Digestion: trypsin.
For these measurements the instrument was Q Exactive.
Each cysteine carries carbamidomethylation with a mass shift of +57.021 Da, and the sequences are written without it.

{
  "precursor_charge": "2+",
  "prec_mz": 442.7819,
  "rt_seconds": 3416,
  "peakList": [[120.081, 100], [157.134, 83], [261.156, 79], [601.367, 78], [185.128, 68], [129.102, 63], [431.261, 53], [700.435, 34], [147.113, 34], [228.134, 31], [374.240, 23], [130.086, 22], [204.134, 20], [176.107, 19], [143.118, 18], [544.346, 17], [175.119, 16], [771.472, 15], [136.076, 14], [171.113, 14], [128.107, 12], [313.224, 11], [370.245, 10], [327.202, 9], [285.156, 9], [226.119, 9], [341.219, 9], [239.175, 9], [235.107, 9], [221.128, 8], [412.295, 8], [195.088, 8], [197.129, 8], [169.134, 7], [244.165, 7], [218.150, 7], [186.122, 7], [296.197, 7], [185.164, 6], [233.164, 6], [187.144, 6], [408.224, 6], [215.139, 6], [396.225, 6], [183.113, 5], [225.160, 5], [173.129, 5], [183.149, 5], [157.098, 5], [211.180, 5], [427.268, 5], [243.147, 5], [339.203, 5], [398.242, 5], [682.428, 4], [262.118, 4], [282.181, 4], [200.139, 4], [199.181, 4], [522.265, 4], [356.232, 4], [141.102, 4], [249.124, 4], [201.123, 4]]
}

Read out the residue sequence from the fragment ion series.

At charge 2+, a precursor m/z of 442.7819 gives a neutral mass of 883.549 Da.

y-ion series, C-terminus onward, starting at 19.018 (water plus a proton):
y1 147.113: +128.095 = K
y2 204.134: +57.021 = G
y3 261.156: +57.022 = G
y4 374.240: +113.084 = L/I
y5 431.261: +57.021 = G
y6 544.346: +113.085 = L/I
y7 601.367: +57.021 = G
y8 700.435: +99.068 = V
y9 771.472: +71.037 = A
Last y ion to MH+: 113.08 = L/I

b ladder, read from the N-terminal end, beginning with a proton (1.007):
b2 185.128: +184.121 = perhaps A + L/I (order unknown)
b ion 341.219: +156.091 = perhaps R, or G + V (order unknown)

Spectrum assigned to LAVGLGLGGK (calc. 883.549 Da). These steps cannot tell L from I.

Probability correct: 0.99
Peak assignments: 147.113 -> y1; 204.134 -> y2; 261.156 -> y3; 374.240 -> y4; 431.261 -> y5; 544.346 -> y6; 601.367 -> y7; 700.435 -> y8; 771.472 -> y9; 185.128 -> b2; 341.219 -> b4; 129.102 -> y1-H2O; 130.086 -> y1-NH3; 186.122 -> y2-H2O; 243.147 -> y3-H2O; 356.232 -> y4-H2O; 157.134 -> a2; 313.224 -> a4; 143.118 -> internal AV-CO; 157.098 -> internal VG; 171.113 -> internal AV; 228.134 -> internal AVG; 285.156 -> internal GLGG; 327.202 -> internal VGLG